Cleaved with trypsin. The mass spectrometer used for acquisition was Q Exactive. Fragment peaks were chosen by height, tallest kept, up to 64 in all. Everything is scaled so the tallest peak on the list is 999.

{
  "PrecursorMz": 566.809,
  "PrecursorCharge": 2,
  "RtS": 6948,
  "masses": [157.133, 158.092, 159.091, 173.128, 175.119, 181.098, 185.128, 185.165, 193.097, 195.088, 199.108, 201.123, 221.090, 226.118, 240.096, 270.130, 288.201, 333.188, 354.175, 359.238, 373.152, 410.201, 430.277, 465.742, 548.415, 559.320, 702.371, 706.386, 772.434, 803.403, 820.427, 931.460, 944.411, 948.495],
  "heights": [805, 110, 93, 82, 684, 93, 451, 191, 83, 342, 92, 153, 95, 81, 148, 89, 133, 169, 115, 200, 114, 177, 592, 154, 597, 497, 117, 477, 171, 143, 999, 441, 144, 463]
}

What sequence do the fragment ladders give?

Since the precursor at m/z 566.809 has charge 2+, its neutral mass is 1131.603 Da.

The y series is read from the C-terminus and starts from water plus a proton (19.018):
y1 175.119: +156.101 = R
y2 288.201: +113.082 = L/I
y3 359.238: +71.037 = A
y4 430.277: +71.039 = A
y5 559.320: +129.043 = E
y6 706.386: +147.066 = F
y7 820.427: +114.041 = N
y8 948.495: +128.068 = Q
The whole peptide (MH+) lies 184.12 above the last y ion, matching a gap that fits A + L/I (order open)

Putting the steps together: [gap 184.12]QNFEAALR. This is not a full sequence. L = Leu or Ile.

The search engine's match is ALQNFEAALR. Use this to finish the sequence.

- AL: calculated 184.121, observed 184.12
Total: 1131.604 Da calculated, 1131.603 Da from the precursor.

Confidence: very high
Interpreted peaks: 175.119 [y1 +R] | 288.201 [y2 +L] | 359.238 [y3 +A] | 430.277 [y4 +A] | 559.320 [y5 +E] | 706.386 [y6 +F] | 820.427 [y7 +N] | 948.495 [y8 +Q] | 185.128 [b2 +AL] | 158.092 [y1-NH3] | 803.403 [y7-NH3] | 931.460 [y8-NH3] | 465.742 [y8-H2O^2] | 410.201 [b4-NH3] | 157.133 [a2]